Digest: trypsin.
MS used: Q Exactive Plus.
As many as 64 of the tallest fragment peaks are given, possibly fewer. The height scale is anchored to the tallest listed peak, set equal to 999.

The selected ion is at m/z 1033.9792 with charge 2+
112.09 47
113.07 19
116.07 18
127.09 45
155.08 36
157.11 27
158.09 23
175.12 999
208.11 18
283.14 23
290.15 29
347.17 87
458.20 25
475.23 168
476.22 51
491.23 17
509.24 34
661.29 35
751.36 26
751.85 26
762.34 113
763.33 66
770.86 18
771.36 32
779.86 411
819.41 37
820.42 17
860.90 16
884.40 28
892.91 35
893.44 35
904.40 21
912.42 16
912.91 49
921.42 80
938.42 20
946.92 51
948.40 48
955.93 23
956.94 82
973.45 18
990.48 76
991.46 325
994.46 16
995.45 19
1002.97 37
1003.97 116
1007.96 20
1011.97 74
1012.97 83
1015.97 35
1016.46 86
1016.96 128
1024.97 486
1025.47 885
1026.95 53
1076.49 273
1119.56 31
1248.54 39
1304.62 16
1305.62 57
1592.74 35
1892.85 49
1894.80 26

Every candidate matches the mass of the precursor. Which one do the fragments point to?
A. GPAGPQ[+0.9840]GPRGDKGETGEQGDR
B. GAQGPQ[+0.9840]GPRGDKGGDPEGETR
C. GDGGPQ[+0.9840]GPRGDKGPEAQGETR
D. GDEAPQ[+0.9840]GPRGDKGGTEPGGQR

(A)

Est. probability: 98%
What each peak is:
112.09  imm R-NH3
127.09  a2
155.08  b2
157.11  y1-H2O
158.09  y1-NH3
175.12  y1
208.11  b3-H2O
283.14  b4
290.15  y2
347.17  y3
458.20  y4-NH3
475.23  y4
491.23  b6-H2O
509.24  b6
661.29  y6
751.36  y14++
762.34  y7
770.86  y15-H2O++
771.36  y15-H2O++ 13C
779.86  y15++
819.41  b9
860.90  b18++
884.40  y17-NH3++
892.91  y17++
912.42  y18-H2O++
912.91  y18-NH3++
921.42  y18++
938.42  b20-NH3++
946.92  b20++
948.40  y9
956.94  y19++
973.45  b11-H2O
991.46  b11
1024.97  parent-H2O++
1025.47  parent-NH3++
1076.49  y10
1119.56  b12
1248.54  y12
1305.62  b14
1592.74  b17
1892.85  b20